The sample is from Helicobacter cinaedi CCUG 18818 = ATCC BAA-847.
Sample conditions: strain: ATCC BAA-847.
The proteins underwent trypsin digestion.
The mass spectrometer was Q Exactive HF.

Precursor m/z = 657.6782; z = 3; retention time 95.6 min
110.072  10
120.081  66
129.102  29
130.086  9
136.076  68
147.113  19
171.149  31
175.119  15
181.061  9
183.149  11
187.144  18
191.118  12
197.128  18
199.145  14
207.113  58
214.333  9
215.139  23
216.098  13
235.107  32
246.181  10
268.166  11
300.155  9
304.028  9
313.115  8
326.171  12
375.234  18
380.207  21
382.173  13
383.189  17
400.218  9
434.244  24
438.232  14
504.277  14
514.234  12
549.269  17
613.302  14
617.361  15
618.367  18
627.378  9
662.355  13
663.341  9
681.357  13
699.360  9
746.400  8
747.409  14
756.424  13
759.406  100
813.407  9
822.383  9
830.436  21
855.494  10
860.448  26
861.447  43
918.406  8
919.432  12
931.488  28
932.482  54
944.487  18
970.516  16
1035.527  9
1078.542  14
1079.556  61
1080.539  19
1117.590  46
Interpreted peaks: 129.10 [y1-H2O] | 130.09 [y1-NH3] | 147.11 [y1] | 187.14 [a2] | 197.13 [b2-H2O] | 215.14 [b2] | 246.18 [y2] | 268.17 [b3-H2O] | 300.16 [internal PTT] | 326.17 [internal PLD] | 380.21 [y7^2] | 383.19 [b4-NH3] | 400.22 [b4] | 434.24 [y4] | 514.23 [internal PLDGM] | 549.27 [y5] | 613.30 [internal PLDGMV] | 662.36 [y6] | 681.36 [b7-H2O] | 699.36 [b7] | 759.41 [y7] | 830.44 [y8] | 944.49 [y9]
Assignment: LTANPTTLSQNAPLDGMVK
How sure: 99%
Mods: none | Molecular formula: C84H143N23O29S | Calculated monoisotopic mass: 1970.0143 Da | Error: -0.8 ppm | Matched intensity: 34% | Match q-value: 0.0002 | Source protein: Outer membrane protein (HCBAA847_0926, A0AAI8MMS9) | Precursor neutral mass: 1970.013 Da